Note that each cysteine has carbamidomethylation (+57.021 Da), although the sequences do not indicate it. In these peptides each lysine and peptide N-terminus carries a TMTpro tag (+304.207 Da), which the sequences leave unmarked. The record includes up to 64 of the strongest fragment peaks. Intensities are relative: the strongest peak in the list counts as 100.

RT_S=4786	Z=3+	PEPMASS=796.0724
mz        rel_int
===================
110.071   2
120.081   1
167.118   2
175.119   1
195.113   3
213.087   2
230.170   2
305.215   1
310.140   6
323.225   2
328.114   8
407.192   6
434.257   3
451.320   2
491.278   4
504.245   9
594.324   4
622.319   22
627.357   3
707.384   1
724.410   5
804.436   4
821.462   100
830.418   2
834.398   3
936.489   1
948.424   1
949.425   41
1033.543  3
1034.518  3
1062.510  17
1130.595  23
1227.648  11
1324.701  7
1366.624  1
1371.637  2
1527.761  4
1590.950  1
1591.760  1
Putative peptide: EGMPDDLPPPPDPPPGQGLR
Estimated confidence: 99%
PTMs: only the fixed ones
Precursor error: -0.2 ppm
Matched intensity: 93%
Backbone bonds with an ion: 14 of 19
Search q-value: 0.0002
Protein match: Roundabout guidance receptor 2 (Robo2, A0ABK0LCL0)
Location: 1394-1413
Residues the ladder does not order: P4-D5, P15-L19
Annotation: 167.12 (internal-PP-28) | 175.12 (y(1)) | 195.11 (internal-PP) | 213.09 (internal-PD) | 305.22 (tag ion) | 310.14 (internal-PPD) | 328.11 (internal-PDD) | 407.19 (internal-PPPD) | 434.26 (b(1)) | 491.28 (b(2)) | 504.25 (internal-PPPPD) | 594.32 (a(3)) | 622.32 (b(3)) | 627.36 (y(6)) | 707.38 (y(7)-17) | 724.41 (y(7)) | 804.44 (y(8)-17) | 821.46 (y(8)) | 834.40 (b(5)) | 936.49 (y(9)) | 949.43 (b(6)) | 1033.54 (y(10)) | 1034.52 (a(7)) | 1062.51 (b(7)) | 1130.60 (y(11)) | 1227.65 (y(12)) | 1324.70 (y(13))

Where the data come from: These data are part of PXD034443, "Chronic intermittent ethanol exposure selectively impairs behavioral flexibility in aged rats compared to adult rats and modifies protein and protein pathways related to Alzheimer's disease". Sampled organism(s): Rattus norvegicus. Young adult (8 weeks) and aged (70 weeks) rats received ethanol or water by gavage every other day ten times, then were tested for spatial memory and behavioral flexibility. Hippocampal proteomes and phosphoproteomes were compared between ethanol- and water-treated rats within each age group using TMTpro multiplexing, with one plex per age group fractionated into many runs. The sample: material: hippocampus; time: young adult (8 weeks old at start); tmt mix: ethanol gavage and water gavage rats; fraction: 9. enzyme=trypsin. Data acquired on Q Exactive HF.